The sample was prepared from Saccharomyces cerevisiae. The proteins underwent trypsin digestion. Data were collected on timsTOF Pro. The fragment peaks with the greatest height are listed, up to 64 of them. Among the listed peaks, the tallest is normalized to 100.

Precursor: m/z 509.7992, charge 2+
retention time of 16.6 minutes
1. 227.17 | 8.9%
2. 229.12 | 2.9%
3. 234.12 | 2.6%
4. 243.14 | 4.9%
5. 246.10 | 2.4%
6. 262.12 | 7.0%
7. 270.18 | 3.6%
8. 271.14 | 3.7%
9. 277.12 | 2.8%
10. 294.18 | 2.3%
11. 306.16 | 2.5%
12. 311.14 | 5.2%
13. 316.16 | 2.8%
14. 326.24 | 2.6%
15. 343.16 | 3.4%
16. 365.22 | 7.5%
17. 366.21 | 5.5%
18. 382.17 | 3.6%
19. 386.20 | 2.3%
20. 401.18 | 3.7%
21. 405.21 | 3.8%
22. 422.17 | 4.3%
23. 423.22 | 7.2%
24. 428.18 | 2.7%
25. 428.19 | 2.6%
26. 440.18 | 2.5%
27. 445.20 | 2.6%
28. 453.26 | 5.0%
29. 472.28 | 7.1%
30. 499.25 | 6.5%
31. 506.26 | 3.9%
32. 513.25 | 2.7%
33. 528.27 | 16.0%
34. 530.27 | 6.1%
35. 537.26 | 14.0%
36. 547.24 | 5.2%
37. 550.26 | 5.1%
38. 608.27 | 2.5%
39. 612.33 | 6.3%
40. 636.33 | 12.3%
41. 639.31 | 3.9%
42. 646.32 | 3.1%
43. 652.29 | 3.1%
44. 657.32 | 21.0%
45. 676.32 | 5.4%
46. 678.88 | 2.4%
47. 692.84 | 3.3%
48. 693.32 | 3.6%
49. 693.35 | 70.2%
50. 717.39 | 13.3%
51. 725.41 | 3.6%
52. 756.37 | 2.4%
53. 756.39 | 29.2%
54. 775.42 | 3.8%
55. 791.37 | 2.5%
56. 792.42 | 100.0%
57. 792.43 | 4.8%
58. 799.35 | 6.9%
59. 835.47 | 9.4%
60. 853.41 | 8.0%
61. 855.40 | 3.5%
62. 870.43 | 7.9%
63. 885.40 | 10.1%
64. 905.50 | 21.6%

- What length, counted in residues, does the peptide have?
  The peptide has 9 residues.

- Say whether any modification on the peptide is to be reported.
  Modifications to report: none.

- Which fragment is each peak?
  y2 +FK (294.18); y3 +E (423.22); y4 +N (537.26); y5 +V (636.33); y6 +G (693.35); y7 +V (792.43); y8 +L (905.50); y8(2+) (453.26); b2 +IL (227.17); b3 +V (326.24); b7 (725.41); y3-18 (405.21); y6-17 (676.32); internal LVG (270.18); internal GVN (271.14)

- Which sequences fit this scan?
  ILVGVNEFK
Reliability: 99%

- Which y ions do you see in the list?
  y2, y3, y4, y5, y6, y7 and y8.